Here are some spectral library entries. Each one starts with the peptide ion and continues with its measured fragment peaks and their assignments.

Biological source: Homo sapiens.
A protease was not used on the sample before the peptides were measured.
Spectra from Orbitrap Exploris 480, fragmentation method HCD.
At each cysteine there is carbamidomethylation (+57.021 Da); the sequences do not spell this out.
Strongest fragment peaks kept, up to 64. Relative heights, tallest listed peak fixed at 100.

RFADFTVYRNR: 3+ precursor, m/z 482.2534
110.071[17]
112.075[15]
112.086[26] <R-NH3 immonium>
113.070[10]
115.086[23]
116.070[12]
120.081[77] <F immonium>
127.086[12]
129.102[53]
129.130[10]
130.086[9]
132.065[14]
136.076[25] <Y immonium>
141.102[10]
147.102[24]
155.117[11]
165.066[18]
172.109[11]
173.128[13]
175.120[40] <y1>
188.127[9]
190.142[10]
204.122[10]
217.131[12]
259.155[10]
262.125[10]
282.144[12]
309.156[21]
418.253[12]
428.235[21] <y3-NH3>
454.277[33]
456.240[13]
462.566[9]
462.903[14]
464.201[19]
464.275[24]
465.238[20]
467.576[14]
467.907[19]
473.305[15]
473.789[36]
474.282[14]
476.248[15] <p-H2O+++>
476.577[67] <p-NH3+++>
476.907[68] <p-NH3+++ 13C>
478.260[73] <y7++>
490.241[100] <b4>
571.289[19] <y9++>
579.291[10]
591.300[68] <y4-NH3>
635.824[12] <b10++>
636.307[17] <y10-NH3++>
637.305[33] <b5>
642.859[14]
644.824[47] <y10++>
645.836[19]
690.369[34] <y5-NH3>
691.363[13]
693.347[18]
694.333[18]
720.339[16] <b6-H2O>
721.331[11] <b6-NH3>
738.353[22] <b6>
791.405[18] <y6-NH3>
Conf.: very high, 99%

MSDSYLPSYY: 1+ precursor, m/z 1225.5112
136.076[53] <Y immonium>
157.097[8]
167.081[13]
182.082[5] <y1>
183.150[4]
185.092[34]
203.067[6]
217.137[4]
219.080[5] <b2>
223.108[20]
245.133[6]
251.103[39]
272.087[7] <int(SDS-H2O)>
277.156[7]
290.098[10] <int(SDS)>
295.112[4]
298.177[6] <int(LPS)>
316.098[6]
320.161[4]
328.117[5]
330.146[41]
334.108[9] <b3>
337.123[4]
345.145[61] <y2>
346.176[6] <int(SYL-H2O)>
347.108[4]
348.118[5] <int(DSY-H2O)>
348.160[31]
364.133[5]
364.188[16] <int(SYL)>
366.129[6] <int(DSY)>
402.171[3]
403.127[15]
407.156[9]
417.141[3]
421.139[13] <b4>
425.168[7]
432.177[12] <y3>
433.246[4]
435.151[29]
442.162[6]
452.149[5]
453.163[16] <int(SDSY)>
471.187[7]
473.169[5]
479.215[5] <int(DSYL)>
483.223[3]
489.202[8]
491.180[5]
508.205[6]
511.217[6] <y4-H2O>
529.230[100] <y4>
538.182[12]
548.235[8]
556.207[20] <a5>
566.192[11] <b5-H2O>
566.245[10]
584.202[14] <b5>
634.255[6]
642.315[17] <y5>
651.269[3]
669.295[6] <a6>
679.272[7] <b6-H2O>
697.292[5] <b6>
Conf.: very high, 99%